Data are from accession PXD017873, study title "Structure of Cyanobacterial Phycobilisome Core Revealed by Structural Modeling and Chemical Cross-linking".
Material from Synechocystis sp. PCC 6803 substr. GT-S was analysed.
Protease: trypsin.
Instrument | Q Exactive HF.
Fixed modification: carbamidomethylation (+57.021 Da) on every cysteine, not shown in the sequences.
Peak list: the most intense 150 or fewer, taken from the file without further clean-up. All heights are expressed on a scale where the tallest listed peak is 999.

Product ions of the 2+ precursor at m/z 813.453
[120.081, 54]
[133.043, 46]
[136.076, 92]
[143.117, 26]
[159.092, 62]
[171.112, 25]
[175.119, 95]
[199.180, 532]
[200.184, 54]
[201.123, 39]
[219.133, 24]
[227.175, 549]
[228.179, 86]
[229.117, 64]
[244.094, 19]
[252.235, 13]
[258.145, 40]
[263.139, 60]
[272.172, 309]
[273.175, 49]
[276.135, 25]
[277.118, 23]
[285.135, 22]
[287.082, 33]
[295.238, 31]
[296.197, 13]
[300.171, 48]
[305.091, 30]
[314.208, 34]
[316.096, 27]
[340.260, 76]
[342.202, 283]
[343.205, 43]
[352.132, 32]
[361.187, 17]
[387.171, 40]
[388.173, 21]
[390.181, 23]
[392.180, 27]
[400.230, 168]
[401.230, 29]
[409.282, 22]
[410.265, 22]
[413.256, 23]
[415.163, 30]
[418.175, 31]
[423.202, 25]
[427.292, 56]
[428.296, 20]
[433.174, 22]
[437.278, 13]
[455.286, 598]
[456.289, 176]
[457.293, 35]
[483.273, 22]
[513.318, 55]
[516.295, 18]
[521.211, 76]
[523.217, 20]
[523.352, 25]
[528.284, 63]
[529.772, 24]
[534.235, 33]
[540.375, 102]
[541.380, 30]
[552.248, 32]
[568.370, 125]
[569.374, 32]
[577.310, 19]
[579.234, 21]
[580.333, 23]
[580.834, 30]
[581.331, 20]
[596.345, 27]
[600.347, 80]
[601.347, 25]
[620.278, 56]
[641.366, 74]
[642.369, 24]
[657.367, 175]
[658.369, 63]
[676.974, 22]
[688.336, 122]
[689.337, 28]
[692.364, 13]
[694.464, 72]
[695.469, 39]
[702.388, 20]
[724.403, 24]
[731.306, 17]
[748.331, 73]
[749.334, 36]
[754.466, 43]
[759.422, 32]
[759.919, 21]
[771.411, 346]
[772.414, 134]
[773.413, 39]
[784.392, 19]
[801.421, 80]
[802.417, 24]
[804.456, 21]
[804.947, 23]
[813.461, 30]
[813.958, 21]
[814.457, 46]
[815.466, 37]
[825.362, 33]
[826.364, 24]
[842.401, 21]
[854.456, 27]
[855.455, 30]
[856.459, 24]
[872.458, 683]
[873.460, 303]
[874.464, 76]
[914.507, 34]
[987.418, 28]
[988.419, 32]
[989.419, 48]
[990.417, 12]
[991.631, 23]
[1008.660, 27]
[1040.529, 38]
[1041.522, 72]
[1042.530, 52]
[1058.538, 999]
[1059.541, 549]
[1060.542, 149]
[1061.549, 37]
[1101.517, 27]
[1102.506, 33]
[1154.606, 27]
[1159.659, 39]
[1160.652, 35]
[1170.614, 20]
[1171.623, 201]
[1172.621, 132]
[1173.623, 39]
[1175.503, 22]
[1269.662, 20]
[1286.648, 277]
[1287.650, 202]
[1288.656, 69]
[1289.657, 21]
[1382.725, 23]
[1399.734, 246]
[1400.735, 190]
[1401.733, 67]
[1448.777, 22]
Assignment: LILDIWTNGSIQPR (confidence 0.99)
Mods: none; Elemental formula: C74H120N20O21; Theoretical neutral mass: 1624.8937 Da; Share of listed intensity explained: 75%; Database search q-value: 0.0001; Protein match: DNA-directed RNA polymerase subunit alpha (rpoA, P73297); Observed mass: 1624.891 Da; Order taken from the database: none
Assignments:
159.092	immonium W
175.119	y1
199.180	a2
200.184	a2 13C
201.123	internal-SI
227.175	b2
228.179	b2 13C
229.117	internal-LD
258.145	internal-GSI
272.172	y2
273.175	y2 13C
300.171	internal-IW
340.260	b3
342.202	internal-ILD
343.205	internal-ILD 13C
400.230	y3
401.230	y3 13C
427.292	a4
428.296	a4 13C
437.278	b4-H2O
455.286	b4
456.289	b4 13C
457.293	b4 13C2
513.318	y4
528.284	internal-LDIW
529.772	y9^2
540.375	a5
541.380	a5 13C
568.370	b5
569.374	b5 13C
577.310	y10-H2O^2
600.347	y5
601.347	y5 13C
657.367	y6
658.369	y6 13C
771.411	y7
772.414	y7 13C
773.413	y7 13C2
804.456	precursor-H2O^2
804.947	precursor-NH3^2
854.456	y8-H2O
872.458	y8
873.460	y8 13C
874.464	y8 13C2
1040.529	y9-H2O
1058.538	y9
1059.541	y9 13C
1060.542	y9 13C2
1061.549	y9 13C3
1154.606	y10-NH3
1171.623	y10
1172.621	y10 13C
1173.623	y10 13C2
1286.648	y11
1287.650	y11 13C
1288.656	y11 13C2
1289.657	y11 13C3
1399.734	y12
1400.735	y12 13C
1401.733	y12 13C2